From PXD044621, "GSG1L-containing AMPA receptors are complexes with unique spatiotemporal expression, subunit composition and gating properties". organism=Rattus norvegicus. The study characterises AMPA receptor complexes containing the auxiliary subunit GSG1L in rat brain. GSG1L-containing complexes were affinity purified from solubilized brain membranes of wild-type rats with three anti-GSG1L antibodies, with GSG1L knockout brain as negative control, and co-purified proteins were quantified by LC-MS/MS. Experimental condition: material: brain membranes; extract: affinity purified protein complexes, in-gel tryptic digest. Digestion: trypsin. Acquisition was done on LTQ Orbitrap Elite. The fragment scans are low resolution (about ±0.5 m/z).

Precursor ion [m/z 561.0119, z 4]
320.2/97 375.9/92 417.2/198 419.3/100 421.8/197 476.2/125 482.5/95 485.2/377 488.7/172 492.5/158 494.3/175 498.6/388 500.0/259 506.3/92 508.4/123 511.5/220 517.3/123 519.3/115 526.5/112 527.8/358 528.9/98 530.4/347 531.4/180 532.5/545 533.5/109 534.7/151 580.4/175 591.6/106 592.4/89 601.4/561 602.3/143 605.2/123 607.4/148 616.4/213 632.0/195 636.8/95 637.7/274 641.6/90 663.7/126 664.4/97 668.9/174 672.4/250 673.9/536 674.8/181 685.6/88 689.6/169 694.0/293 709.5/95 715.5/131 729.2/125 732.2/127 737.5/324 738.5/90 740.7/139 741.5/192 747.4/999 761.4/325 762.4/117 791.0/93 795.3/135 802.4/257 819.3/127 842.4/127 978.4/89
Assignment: DSQHHYSNLFNHC[Carbamidomethyl]AILER
ID confidence: 99%
Modifications: carbamidomethylation on C13 | Elemental formula: C96H141N31O30S | Monoisotopic mass: 2240.0181 Da | Share of listed intensity explained: 26% | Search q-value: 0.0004 | From protein: Golgin B1 (Golgb1, G3V6A8)
Ion assignments: 417.2 y3; 485.2 b8^2+; 530.4 y4; 580.4 y9^2+; 601.4 y5; 602.3 y5 isotope; 605.2 b5; 636.8 y10^2+; 672.4 b11^2+; 694.0 y11^2+; 737.5 y12^2+; 761.4 y6; 762.4 y6 isotope